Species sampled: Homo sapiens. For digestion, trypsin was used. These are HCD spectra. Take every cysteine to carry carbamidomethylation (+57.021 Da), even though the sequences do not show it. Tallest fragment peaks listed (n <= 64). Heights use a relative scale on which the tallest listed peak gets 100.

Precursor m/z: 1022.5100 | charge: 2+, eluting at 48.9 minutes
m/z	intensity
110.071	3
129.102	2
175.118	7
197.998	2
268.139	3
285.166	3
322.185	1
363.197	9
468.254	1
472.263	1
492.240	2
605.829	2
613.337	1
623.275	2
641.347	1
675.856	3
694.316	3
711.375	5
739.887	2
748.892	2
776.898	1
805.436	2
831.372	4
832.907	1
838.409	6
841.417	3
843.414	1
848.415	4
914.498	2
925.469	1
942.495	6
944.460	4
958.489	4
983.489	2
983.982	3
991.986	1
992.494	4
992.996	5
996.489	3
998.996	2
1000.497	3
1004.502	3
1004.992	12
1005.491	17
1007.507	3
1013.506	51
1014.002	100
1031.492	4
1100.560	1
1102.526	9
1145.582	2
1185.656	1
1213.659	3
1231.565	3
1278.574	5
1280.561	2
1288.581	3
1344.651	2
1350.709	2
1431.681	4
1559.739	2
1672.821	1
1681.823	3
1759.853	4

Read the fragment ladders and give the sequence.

For precursor m/z 1022.5100 and charge 2+: neutral mass 2043.005 Da.

y ladder, starting at 19.018 for water plus a proton, read from the C-terminus:
y1 175.118: +156.100 = R
y3 363.197: +188.079 = maybe G + M, or S + T; order not shown
y4 492.240: +129.043 = E
y5 623.275: +131.035 = M
y6 694.316: +71.041 = A
y7 831.372: +137.056 = H
y8 944.460: +113.088 = L/I
y9 1031.492: +87.032 = S
y10 1102.526: +71.034 = A
y11 1231.565: +129.039 = E
y12 1344.651: +113.086 = L/I
y13 1431.681: +87.030 = S
y14 1559.739: +128.058 = Q
y15 1672.821: +113.082 = L/I
y16 1759.853: +87.032 = S
Mass difference, last y ion to MH+: 284.16 = maybe Q + R; order not shown

The b ladder begins at 1.007 (a proton) and is read from the N-terminus:
b2 285.166: +284.159 = maybe Q + R; order not shown
b 613.337: +328.171 = a gap of unknown composition
b 942.495: +329.158 = a gap of unknown composition
b 1100.560: +158.065 = maybe A + S, or G + T; order not shown
b 1213.659: +113.099 = L/I
b 1350.709: +137.050 = H
b 1681.823: +331.114 = a gap of unknown composition
Difference between MH+ less water and the last b ion: 344.18 = a gap of unknown composition

That gives [gap 284.159]SLQSLEASLHAME[gap 188.079]R; these steps do not settle the rest. L is written for L/I.

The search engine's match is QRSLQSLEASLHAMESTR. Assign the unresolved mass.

284.159: QR, 284.160 by calculation
188.079: ST, 188.080 by calculation
Peptide mass: 2043.017 Da (calculated).

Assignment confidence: 99%
Peak labels: 175.118: y1 | 363.197: y3 | 492.240: y4 | 623.275: y5 | 694.316: y6 | 831.372: y7 | 944.460: y8 | 1031.492: y9 | 1102.526: y10 | 1231.565: y11 | 1344.651: y12 | 1431.681: y13 | 1559.739: y14 | 1672.821: y15 | 1759.853: y16 | 958.489: y17++ | 285.166: b2 | 613.337: b5 | 942.495: b8 | 1100.560: b10 | 1213.659: b11 | 1350.709: b12 | 675.856: b12++ | 711.375: b13++ | 776.898: b14++ | 1681.823: b15 | 841.417: b15++ | 268.139: b2-NH3 | 468.254: b4-NH3 | 925.469: b8-NH3 | 832.907: b15-NH3++ | 914.498: a8 | 1185.656: a11 | 1013.506: p-H2O++ | 1014.002: p-NH3++ | 322.185: internal LHA | 110.071: H immonium